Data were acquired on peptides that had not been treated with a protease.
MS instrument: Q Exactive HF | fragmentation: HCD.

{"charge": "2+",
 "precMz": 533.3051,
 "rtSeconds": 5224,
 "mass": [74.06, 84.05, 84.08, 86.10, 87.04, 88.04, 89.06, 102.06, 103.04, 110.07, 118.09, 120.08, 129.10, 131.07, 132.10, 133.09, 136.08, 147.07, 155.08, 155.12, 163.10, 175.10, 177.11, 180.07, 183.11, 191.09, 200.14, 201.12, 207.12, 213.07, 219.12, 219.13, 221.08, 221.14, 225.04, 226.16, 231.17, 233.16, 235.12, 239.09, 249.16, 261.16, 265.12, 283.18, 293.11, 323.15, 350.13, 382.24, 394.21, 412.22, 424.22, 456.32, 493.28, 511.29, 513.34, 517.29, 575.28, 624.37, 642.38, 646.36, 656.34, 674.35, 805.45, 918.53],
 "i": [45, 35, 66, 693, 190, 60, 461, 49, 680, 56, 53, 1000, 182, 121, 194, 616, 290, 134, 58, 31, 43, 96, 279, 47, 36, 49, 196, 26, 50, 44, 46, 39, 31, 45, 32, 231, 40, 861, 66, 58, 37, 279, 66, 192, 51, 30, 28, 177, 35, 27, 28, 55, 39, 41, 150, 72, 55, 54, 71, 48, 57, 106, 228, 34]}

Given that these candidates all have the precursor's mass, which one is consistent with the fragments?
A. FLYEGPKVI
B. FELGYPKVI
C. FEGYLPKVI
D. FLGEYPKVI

Choose A, FLYEGPKVI. Tally of matched b and y ions: 9 for A, 4 for B, 4 for C and 6 for D.

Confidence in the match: 99%
Interpreted peaks: 84.05 = E-H2O immonium, 84.08 = K-NH3 immonium, 86.10 = L/I immonium, 102.06 = E immonium, 120.08 = F immonium, 132.10 = y1, 136.08 = Y immonium, 155.08 = int(GP), 226.16 = int(PK), 231.17 = y2, 233.16 = a2, 261.16 = b2, 265.12 = int(YE-CO), 283.18 = int(GPK), 293.11 = int(YE), 350.13 = int(YEG), 382.24 = int(GPKV), 412.22 = int(EGPK), 424.22 = b3, 456.32 = y4, 513.34 = y5, 624.37 = y6-H2O, 642.38 = y6, 805.45 = y7, 918.53 = y8